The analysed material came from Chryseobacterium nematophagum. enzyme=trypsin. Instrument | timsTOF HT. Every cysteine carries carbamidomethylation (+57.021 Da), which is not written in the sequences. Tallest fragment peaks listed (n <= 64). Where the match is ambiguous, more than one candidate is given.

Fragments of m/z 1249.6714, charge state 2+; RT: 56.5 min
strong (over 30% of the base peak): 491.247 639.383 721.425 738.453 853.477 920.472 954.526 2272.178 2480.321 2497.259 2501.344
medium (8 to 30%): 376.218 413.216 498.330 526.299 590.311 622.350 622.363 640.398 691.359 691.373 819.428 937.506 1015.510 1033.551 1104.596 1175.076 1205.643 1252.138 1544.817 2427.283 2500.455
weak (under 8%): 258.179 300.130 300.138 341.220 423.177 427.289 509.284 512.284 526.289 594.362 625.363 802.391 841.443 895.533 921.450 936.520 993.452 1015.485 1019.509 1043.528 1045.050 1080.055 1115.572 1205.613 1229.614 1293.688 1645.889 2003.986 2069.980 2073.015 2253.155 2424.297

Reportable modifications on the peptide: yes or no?
Yes, it has deamidation on N20.

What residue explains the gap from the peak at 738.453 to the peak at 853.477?
The interval measures 115.024 and matches aspartate (D), residue mass 115.027.

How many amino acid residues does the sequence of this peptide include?
The peptide is 24 residues long.

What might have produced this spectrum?
LINANIVDTPLETAITQTVN[+0.9840]GTAK
Estimated confidence: 98%
Other possibilities: none in contention

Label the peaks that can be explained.
m/z 376.218: y4
m/z 491.247: y5
m/z 590.311: y6
m/z 691.359: y7
m/z 819.428: y8
m/z 920.472: y9
m/z 1033.551: y10
m/z 1104.596: y11
m/z 1205.643: y12
m/z 1544.817: y15
m/z 1645.889: y16
m/z 2272.178: y22
m/z 341.220: b3
m/z 526.299: b5
m/z 639.383: b6
m/z 738.453: b7
m/z 853.477: b8
m/z 954.526: b9
m/z 1293.688: b12
m/z 802.391: y8-NH3
m/z 622.350: b6-NH3
m/z 721.425: b7-NH3
m/z 936.520: b9-H2O
m/z 937.506: b9-NH3
m/z 300.130: int NAN
m/z 413.216: int INAN